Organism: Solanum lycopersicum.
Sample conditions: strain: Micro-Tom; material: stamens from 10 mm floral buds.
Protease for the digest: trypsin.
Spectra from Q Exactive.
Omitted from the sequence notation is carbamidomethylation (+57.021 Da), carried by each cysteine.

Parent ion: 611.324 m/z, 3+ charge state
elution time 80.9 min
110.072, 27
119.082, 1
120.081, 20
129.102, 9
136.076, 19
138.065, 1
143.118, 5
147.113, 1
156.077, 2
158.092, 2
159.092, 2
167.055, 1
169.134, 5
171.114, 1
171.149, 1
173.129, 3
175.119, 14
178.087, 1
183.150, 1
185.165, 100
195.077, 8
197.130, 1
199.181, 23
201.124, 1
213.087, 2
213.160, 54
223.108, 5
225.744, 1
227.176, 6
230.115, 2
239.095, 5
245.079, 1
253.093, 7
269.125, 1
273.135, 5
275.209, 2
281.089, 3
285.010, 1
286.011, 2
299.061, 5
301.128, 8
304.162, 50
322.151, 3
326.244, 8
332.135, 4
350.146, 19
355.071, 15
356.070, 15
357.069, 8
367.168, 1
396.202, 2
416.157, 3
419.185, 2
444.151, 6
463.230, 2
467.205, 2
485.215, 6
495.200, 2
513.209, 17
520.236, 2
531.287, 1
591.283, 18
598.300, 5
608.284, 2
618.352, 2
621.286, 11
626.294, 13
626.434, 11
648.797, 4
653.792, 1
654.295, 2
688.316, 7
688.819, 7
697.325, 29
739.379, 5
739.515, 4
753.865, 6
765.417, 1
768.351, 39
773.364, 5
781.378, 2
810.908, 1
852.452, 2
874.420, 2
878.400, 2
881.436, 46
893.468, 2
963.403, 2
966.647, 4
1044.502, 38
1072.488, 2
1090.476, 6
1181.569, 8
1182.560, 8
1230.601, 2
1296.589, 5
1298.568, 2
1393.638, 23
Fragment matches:
m/z 110.072: Imm-H
m/z 120.081: Imm-F
m/z 136.076: Imm-Y
m/z 158.092: y1-NH3
m/z 175.119: y1
m/z 185.165: a2
m/z 199.181: internal II-CO
m/z 213.087: internal PD
m/z 213.160: b2
m/z 227.176: internal II
m/z 245.079: internal DE
m/z 253.093: internal DH
m/z 273.135: internal HY-CO
m/z 301.128: internal HY
m/z 304.162: y2
m/z 326.244: b3
m/z 350.146: internal PDH
m/z 416.157: internal DHY
m/z 419.185: y3
m/z 463.230: internal IPDH
m/z 513.209: internal PDHY
m/z 520.236: y4
m/z 591.283: y9 2+
m/z 621.286: y5
m/z 626.294: internal PDHYI
m/z 648.797: y10 2+
m/z 688.316: y11-H2O 2+
m/z 688.819: y11-H2O 2+ M+1
m/z 697.325: y11 2+
m/z 753.865: y12 2+
m/z 768.351: y6
m/z 773.364: internal PDHYIF
m/z 881.436: y7
m/z 1044.502: y8
m/z 1181.569: y9
m/z 1296.589: y10
m/z 1393.638: y11
Plausible peptides:
- LVIIPDHYIFTTDER - almost certain
Modifications: none
Chemical formula: C85H130N20O25
Intensity explained: 75%
Backbone bonds with an ion: 13 of 14
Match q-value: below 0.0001
Source protein: Aconitase/3-isopropylmalate dehydratase large subunit alpha/beta/alpha domain-containing protein (A0A3Q7FF30)
Protein positions: 101-115
Taxon: Solanum lycopersicum
Residues the ladder does not order: L1-V2